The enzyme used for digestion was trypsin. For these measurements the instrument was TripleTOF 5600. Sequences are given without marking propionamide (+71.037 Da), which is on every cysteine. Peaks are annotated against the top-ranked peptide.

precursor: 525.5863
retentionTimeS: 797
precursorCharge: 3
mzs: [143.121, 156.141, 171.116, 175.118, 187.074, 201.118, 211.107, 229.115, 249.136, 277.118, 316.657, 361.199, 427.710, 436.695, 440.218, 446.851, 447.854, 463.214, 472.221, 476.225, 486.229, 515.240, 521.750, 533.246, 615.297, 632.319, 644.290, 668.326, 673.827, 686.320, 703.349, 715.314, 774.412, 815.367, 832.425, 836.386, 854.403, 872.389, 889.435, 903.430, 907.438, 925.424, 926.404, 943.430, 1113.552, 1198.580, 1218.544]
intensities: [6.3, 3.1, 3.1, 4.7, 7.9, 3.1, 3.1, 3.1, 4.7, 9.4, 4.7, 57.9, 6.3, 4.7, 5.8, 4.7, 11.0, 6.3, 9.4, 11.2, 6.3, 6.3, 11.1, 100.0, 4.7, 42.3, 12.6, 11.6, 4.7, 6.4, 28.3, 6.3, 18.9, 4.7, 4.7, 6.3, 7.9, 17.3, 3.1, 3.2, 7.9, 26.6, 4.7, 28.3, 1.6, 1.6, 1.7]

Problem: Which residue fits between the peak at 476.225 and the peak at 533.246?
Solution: A difference of 57.021 is observed; it matches glycine (G), residue mass 57.021.

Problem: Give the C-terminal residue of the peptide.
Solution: Arginine, symbol R.

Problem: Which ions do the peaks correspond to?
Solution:
y1 175.12
y2 361.20
y3 476.23
y4 533.25
y5 632.32
y5++ 316.66
y6 703.35
y11 1218.54
y12++ 673.83
b2 229.12
b5 615.30
b8 872.39
b8++ 436.70
b9 943.43
b9++ 472.22
b10++ 521.75
y4-H2O 515.24
y6-NH3 686.32
y7-NH3 815.37
b2-H2O 211.11
b6-H2O 668.33
b8-H2O 854.40
b9-H2O 925.42
b9-NH3 926.40
b9-H2O++ 463.21

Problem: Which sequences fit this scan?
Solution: {"EVKEEAGEAVGDWR": "99%"}